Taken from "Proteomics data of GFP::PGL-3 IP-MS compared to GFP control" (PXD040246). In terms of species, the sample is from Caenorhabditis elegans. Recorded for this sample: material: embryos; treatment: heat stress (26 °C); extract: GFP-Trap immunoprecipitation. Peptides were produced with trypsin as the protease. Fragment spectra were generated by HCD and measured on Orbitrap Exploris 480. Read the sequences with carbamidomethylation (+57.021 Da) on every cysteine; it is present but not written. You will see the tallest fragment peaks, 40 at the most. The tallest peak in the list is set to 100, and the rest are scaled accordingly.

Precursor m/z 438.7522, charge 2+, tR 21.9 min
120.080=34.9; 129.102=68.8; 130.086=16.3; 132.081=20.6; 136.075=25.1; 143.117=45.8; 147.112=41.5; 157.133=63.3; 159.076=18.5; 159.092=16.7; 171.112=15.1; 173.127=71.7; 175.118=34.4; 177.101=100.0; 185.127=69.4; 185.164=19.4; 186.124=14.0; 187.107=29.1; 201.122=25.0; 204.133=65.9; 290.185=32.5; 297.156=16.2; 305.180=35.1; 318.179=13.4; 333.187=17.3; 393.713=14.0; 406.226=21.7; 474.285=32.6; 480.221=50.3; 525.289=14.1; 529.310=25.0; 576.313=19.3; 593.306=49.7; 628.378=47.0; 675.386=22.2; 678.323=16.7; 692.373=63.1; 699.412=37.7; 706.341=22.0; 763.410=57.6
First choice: IAVIM[Oxidation]GTR
P(correct): 99%
Calculated monoisotopic mass: 875.4899 Da | Cleavages seen: 6 of 7 | Protein: K Homology domain-containing protein (fubl-2, Q23487) | Position in protein: 287-294 | Taxon: Caenorhabditis elegans | Residues whose order the peaks leave open: G6-T7
Fragment annotation: 157.133 = a2, 175.118 = y1, 185.127 = b2, 297.156 = y5^2, 333.187 = y3, 480.221 = y4, 529.310 = y5-64, 593.306 = y5, 628.378 = y6-64, 692.373 = y6, 699.412 = y7-64, 763.410 = y7